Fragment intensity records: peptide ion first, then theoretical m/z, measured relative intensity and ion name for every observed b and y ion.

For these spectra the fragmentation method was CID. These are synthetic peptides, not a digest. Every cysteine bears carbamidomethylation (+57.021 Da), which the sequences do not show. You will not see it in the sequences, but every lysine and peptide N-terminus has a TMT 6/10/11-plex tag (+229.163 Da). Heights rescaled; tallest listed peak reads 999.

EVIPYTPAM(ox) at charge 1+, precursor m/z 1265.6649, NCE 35
359.213 40 b1
435.191 20 y4
458.281 220 b2
571.365 819 b3
668.418 40 b4
695.307 260 y6
808.391 60 y7
831.481 280 b5
907.459 10 y8
932.529 999 b6
1100.619 180 b8

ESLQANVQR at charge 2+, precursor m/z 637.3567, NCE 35
303.178 60 y2
358.196 30 y6++
359.213 480 b1
402.246 80 y3
414.738 30 y7++
446.245 360 b2
516.289 120 y4
559.329 470 b3
587.326 320 y5
687.387 829 b4
715.385 350 y6
758.425 480 b5
828.469 310 y7
872.468 799 b6
915.501 999 y8
971.536 629 b7
1099.594 559 b8

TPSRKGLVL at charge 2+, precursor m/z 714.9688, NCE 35
231.170 20 y2
331.218 340 b1
457.821 20 y6++
501.337 80 y7++
515.303 140 b3
543.345 110 b6++
549.863 539 y8++
599.887 709 b7++
649.421 999 b8++
671.404 110 b4
758.534 180 y5
914.635 40 y6
1001.667 20 y7
1098.720 819 y8
1198.767 40 b7